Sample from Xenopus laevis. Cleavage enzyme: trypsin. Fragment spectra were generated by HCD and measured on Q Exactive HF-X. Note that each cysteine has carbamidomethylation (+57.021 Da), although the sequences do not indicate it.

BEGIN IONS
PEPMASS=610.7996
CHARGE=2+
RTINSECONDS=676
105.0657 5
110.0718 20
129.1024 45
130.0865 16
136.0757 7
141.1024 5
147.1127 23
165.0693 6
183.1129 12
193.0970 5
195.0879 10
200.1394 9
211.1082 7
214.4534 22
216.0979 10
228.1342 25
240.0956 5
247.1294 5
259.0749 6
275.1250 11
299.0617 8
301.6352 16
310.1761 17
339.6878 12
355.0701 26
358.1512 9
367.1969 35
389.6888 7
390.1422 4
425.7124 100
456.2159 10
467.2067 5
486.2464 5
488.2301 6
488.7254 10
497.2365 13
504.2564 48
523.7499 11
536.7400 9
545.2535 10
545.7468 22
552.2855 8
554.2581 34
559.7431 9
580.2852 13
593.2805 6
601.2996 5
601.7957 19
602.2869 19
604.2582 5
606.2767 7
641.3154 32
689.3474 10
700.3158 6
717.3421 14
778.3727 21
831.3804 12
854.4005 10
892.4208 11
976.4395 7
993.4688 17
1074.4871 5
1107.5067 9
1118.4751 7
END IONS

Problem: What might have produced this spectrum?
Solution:
* INTNHHHGYK - near certain

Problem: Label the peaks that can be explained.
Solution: imm H 110.07, y1-H2O 129.10, y1-NH3 130.09, imm Y 136.08, y1 147.11, HG internal 195.09, a2 200.14, b2-NH3 211.11, NT internal 216.10, b2 228.13, HH-CO internal 247.13, HH internal 275.13, y2 310.18, HGY internal 358.15, y3 367.20, y6++ 389.69, b8++ 456.22, y4-H2O 486.25, y8-H2O++ 488.23, y8-NH3++ 488.73, y8++ 497.24, y4 504.26, y9-H2O++ 545.25, y9-NH3++ 545.75, a5 552.29, y9++ 554.26, b5 580.29, prec-H2O++ 601.80, prec-NH3++ 602.29, y5 641.32, a6 689.35, b6-NH3 700.32, b6 717.34, y6 778.37, b7 854.40, y7 892.42, y8-NH3 976.44, y8 993.47, b9 1074.49, y9 1107.51